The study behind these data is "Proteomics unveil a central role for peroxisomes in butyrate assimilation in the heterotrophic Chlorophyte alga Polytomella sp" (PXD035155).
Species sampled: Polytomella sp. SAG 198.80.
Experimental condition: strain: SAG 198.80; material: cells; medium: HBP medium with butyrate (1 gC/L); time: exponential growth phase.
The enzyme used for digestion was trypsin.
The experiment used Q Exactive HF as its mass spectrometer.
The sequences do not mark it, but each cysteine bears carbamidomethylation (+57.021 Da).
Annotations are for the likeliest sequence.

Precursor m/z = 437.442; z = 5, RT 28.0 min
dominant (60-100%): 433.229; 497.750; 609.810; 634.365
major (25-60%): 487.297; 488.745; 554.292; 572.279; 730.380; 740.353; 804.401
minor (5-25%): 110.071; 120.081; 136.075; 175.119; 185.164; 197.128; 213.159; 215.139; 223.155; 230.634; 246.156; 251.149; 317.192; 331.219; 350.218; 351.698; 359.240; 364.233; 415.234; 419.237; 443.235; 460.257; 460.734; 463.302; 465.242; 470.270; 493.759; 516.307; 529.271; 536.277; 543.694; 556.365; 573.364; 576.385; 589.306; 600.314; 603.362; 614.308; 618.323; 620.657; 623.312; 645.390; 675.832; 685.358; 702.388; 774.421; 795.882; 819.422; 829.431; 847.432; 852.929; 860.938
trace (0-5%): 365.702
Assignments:
175.119 → y1 +R
331.219 → y2 +R
460.257 → y3 +E
230.634 → y3^2
589.306 → y4 +E
702.388 → y5 +L
351.698 → y5^2
433.229 → y6^2 +Y
497.750 → y7^2 +E
554.292 → y8^2 +L
618.323 → y9^2 +Q
675.832 → y10^2 +D
740.353 → y11^2 +E
804.401 → y12^2 +K
860.938 → y13^2 +L
213.159 → b2 +IV
463.302 → b4 +LH
576.385 → b5 +L
443.235 → y3-NH3
572.279 → y4-NH3
685.358 → y5-NH3
847.432 → y6-H2O
488.745 → y7-H2O^2
609.810 → y9-NH3^2
795.882 → y12-NH3^2
185.164 → a2
223.155 → internal LH-CO
251.149 → internal LH
350.218 → internal VLH
364.233 → internal LHL
110.071 → imm(H)
136.075 → imm(Y)
Sequences that fit: {"IVLHLKEDQLEYLEERR": "99%"}
Modifications: none | Calculated monoisotopic mass: 2182.1746 Da | Cleavages seen: 14 of 16 | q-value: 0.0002 | Precursor neutral mass: 2182.174 Da